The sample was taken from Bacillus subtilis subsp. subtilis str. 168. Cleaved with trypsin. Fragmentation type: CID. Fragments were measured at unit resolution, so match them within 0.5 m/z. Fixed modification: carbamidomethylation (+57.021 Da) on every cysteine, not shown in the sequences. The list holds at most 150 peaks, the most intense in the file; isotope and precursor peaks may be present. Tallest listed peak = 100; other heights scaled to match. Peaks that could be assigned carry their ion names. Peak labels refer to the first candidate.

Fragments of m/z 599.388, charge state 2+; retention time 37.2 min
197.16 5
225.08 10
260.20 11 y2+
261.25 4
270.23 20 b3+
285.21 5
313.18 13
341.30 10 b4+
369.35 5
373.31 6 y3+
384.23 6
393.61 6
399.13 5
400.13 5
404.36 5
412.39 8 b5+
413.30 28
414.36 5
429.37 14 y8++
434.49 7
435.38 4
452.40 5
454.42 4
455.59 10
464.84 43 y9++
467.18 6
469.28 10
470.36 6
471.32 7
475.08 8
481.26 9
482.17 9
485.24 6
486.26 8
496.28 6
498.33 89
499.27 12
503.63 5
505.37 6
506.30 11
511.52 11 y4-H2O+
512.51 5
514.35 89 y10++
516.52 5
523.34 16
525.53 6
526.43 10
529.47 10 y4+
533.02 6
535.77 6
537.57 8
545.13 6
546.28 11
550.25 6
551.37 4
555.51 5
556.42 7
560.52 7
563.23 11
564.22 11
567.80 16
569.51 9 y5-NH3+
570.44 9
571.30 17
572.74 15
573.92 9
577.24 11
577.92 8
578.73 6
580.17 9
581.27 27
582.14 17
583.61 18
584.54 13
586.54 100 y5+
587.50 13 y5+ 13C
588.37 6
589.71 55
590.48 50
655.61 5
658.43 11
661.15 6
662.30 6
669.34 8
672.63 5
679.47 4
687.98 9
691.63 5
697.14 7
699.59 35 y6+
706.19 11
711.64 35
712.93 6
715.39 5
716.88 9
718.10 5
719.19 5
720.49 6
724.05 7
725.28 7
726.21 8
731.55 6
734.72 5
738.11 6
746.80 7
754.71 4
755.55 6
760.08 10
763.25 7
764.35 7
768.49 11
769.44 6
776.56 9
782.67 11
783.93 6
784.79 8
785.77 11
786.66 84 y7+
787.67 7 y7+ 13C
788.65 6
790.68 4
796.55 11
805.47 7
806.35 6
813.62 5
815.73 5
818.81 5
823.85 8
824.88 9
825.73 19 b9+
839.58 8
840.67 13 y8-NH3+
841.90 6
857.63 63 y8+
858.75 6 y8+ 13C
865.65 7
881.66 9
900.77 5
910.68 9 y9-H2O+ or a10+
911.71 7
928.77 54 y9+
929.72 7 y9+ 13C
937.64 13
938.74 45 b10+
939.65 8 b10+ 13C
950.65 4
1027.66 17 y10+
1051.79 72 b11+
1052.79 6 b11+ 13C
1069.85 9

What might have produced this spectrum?
GIVAASLGRLLK (confident)

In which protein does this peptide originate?
CTP synthase (pyrG, P13242), residues 18 to 29.